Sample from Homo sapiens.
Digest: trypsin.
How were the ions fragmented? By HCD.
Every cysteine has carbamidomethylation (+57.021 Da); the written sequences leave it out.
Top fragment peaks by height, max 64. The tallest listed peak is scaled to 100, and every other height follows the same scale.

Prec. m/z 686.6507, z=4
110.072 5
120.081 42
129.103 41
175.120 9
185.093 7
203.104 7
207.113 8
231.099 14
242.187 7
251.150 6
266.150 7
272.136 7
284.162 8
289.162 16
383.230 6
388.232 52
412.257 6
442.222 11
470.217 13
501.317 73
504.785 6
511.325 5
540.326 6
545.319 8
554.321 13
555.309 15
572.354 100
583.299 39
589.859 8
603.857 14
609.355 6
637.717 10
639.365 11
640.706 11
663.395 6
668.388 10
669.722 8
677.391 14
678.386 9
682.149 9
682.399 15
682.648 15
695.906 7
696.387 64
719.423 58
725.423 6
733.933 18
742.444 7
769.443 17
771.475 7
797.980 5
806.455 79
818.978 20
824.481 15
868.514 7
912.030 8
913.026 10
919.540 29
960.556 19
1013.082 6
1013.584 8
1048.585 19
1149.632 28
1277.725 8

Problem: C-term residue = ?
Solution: Arginine (R).

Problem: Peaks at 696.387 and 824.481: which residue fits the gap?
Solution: gap=128.094; residue=lysine (K); residue mass=128.095

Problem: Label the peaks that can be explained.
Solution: 175.120 y1 +R, 289.162 y2 +N, 388.232 y3 +V, 501.317 y4 +L, 572.354 y5 +A, 719.423 y6 +F, 806.455 y7 +S, 919.540 y8 +L, 1048.585 y9 +E, 1149.632 y10 +T, 1277.725 y11 +K, 639.365 y11^2+, 695.906 y12^2+ +L, 769.443 y13^2+ +F, 818.978 y14^2+ +V, 868.514 y15^2+ +V, 912.030 y16^2+ +S, 960.556 y17^2+ +P, 640.706 y17^3+, 470.217 b4, 583.299 b5 +L, 696.387 b6 +I, 824.481 b7 +K, 504.785 b9^2+ +PS, 554.321 b10^2+ +V, 603.857 b11^2+ +V, 677.391 b12^2+ +F, 733.933 b13^2+ +L, 797.980 b14^2+ +K, 913.026 b16^2+ +TE, 1013.082 b18^2+ +LS, 272.136 y2-NH3, 545.319 b10-H2O^2+, 668.388 b12-H2O^2+, 725.423 b13-NH3^2+, 442.222 a4, 555.309 a5, 682.149 parent-H2O^4+, 682.399 parent-NH3^4+, 185.093 internal-PS, 203.104 internal-TE-CO, 231.099 internal-TE, 242.187 internal-IK, 251.150 internal-HL, 266.150 internal-PSV-H2O, 284.162 internal-PSV, 383.230 internal-PSVV, 412.257 internal-KPSV, 110.072 imm H, 120.081 imm F, 682.648 parent-NH3^4+ M+1, 1013.584 b18^2+ M+1

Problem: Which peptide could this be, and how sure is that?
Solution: FGQHLIKPSVVFLKTELSFALVNR
Conf.: 99%

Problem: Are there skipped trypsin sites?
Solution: 1 skipped, after K14.